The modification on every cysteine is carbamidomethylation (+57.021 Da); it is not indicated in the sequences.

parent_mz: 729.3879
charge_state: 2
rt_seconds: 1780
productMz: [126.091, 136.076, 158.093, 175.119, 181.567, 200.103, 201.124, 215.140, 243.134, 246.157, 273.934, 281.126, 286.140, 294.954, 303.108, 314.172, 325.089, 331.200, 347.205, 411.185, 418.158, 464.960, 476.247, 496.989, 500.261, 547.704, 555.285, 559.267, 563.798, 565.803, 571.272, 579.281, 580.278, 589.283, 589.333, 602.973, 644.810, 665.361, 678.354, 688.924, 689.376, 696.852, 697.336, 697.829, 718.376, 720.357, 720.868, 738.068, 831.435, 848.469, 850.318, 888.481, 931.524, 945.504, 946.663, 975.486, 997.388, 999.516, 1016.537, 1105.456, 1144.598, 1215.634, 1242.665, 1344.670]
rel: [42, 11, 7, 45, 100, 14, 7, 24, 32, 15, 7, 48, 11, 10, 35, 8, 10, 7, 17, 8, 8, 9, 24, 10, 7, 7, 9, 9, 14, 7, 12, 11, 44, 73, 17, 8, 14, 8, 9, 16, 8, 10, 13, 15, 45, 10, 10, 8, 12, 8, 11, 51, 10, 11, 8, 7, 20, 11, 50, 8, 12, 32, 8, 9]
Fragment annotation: y1 (175.119); y2 (246.157); y3 (347.205); y4 (476.247); y5 (589.333); y6 (718.376); y7 (888.481); y8 (1016.537); y9 (1144.598); y10 (1215.634); y11 (1344.670); b2 (243.134); b3 (314.172); y1-NH3 (158.093); y8-NH3 (999.516); y8-NH3^2+ (500.261); y9-H2O^2+ (563.798); a2 (215.140); precursor-NH3^2+ (720.868); Imm-K(ac)-NH3 (126.091)
Peptide: LEAQQK(ac)ELETAR - 99%
Modified residues: acetylation on K6; Elemental formula: C61H104N18O23; Calculated monoisotopic mass: 1456.7522 Da; Precursor mass error: +6.2 ppm; Share of listed intensity explained: 41%; Bonds covered: 11 of 11; Protein match: Kelch repeat-containing protein 2 (KEL2, P50090); Residues: 565-576; Species: Saccharomyces cerevisiae; Order taken from the database: none

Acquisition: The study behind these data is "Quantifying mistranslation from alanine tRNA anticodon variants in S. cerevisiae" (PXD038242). The sample under study is from Saccharomyces cerevisiae. Experimental condition: material: cells; medium: medium lacking leucine and uracil. The digesting enzyme was trypsin. Acquired on Orbitrap Eclipse with HCD.